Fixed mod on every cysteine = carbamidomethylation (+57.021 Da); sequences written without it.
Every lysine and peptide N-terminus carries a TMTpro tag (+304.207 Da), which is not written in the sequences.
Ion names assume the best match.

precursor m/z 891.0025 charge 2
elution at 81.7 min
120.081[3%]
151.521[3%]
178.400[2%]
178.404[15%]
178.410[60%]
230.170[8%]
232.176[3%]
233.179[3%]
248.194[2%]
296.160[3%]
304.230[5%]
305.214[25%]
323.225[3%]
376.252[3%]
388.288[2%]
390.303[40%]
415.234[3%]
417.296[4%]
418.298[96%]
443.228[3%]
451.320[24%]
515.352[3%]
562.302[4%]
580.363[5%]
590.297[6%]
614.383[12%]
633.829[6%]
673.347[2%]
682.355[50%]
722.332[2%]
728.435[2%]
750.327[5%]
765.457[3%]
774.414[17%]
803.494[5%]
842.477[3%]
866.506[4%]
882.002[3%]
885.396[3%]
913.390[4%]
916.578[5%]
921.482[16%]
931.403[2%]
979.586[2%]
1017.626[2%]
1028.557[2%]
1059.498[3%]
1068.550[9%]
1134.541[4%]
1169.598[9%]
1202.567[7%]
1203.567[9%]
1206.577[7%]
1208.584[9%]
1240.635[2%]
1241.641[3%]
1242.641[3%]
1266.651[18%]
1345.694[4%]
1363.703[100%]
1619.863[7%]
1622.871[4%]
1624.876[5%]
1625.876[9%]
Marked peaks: y1 at 451.32, y2 at 614.38, y3 at 774.41, y4 at 921.48, y5 at 1068.55, y6 at 1169.60, y7 at 1266.65, y7^2 at 633.83, y8 at 1363.70, y8^2 at 682.36, b1 at 418.30, b2 at 515.35, y8-H2O at 1345.69, y8-H2O^2 at 673.35, a1 at 390.30, precursor-H2O^2 at 882.00, internal PPT at 296.16, internal PPTF at 443.23, internal PPTFF at 590.30, internal PPTFFC at 750.33, immonium F at 120.08, whole tag at 305.21
Proposed sequence: LPPTFFCYK
ID confidence: almost certain
PTMs: only the fixed ones; Molecular formula: C74[13C]14H131N13[15N]4O19S; Calculated mass: 1779.9879 Da; Precursor mass error: +1.4 ppm; Share of listed intensity explained: 66%; Bonds covered: 8 of 8; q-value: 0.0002; Source protein: E3 SUMO-protein ligase RanBP2 (RANBP2, P49792); Protein positions: 2653-2661; Order not fixed by the main ion series: none

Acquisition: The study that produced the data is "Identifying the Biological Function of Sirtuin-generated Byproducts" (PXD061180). Sample species: Homo sapiens. Sample conditions: strain: HCT116; material: cell lysate; extract: soluble fraction after 48-58 °C heat gradient; multiplexed treatments: water control, O-acetyl-ADP-ribose, ADP-ribose, nicotinamide, NAD, AMP (1 mM each). Proteins were proteolysed with trypsin. Note that the data were acquired on Orbitrap Fusion Lumos with HCD fragmentation.